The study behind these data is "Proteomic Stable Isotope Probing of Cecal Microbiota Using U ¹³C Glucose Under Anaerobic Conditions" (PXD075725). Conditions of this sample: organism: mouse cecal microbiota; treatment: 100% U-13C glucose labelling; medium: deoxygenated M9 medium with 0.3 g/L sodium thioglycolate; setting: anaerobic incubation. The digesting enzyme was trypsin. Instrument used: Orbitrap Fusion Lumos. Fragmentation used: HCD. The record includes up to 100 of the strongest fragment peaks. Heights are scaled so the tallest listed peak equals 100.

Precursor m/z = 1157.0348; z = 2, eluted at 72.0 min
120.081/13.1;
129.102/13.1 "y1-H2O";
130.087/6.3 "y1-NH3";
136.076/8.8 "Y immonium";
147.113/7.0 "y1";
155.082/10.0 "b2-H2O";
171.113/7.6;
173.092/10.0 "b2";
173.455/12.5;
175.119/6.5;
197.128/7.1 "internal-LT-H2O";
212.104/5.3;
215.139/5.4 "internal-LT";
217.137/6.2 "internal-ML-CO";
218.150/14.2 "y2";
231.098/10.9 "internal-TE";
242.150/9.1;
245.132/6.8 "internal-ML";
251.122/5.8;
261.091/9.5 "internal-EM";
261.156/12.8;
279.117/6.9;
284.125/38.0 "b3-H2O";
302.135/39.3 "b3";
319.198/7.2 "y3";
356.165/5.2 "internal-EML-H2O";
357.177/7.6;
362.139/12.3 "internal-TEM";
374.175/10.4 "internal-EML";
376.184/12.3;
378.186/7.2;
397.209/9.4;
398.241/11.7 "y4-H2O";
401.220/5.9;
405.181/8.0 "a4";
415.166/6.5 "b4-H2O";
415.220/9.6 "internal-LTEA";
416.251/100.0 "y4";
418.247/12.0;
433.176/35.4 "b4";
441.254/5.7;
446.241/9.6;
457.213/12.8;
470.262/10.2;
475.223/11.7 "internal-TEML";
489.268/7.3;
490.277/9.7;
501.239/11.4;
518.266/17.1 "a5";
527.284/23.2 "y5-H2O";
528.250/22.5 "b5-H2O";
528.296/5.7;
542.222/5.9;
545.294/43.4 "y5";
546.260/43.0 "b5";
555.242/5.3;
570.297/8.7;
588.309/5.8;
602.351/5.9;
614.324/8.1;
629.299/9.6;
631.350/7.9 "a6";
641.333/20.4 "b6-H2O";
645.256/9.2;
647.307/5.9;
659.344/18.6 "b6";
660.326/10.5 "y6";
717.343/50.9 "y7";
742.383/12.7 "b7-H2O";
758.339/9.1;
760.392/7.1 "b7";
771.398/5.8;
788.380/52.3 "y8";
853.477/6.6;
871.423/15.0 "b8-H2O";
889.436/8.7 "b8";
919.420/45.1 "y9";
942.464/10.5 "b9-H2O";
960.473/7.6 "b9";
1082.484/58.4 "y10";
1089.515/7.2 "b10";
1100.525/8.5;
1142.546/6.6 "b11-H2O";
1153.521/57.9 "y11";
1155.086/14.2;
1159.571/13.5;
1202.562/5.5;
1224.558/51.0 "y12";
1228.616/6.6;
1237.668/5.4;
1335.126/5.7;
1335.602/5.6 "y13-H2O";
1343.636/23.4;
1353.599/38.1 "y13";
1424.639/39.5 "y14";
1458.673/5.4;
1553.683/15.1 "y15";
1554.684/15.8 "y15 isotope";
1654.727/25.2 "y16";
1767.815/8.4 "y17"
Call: ATEMLLTEAEAAYMAGDEPTAK (high)
PTMs: none | Theoretical neutral mass: 2312.0552 Da | Mass error: -0.1 ppm | Matched intensity: 75% | Cleavages seen: 20 of 21 | Measured neutral mass: 2312.055 Da | Residues whose order the peaks leave open: A1-T2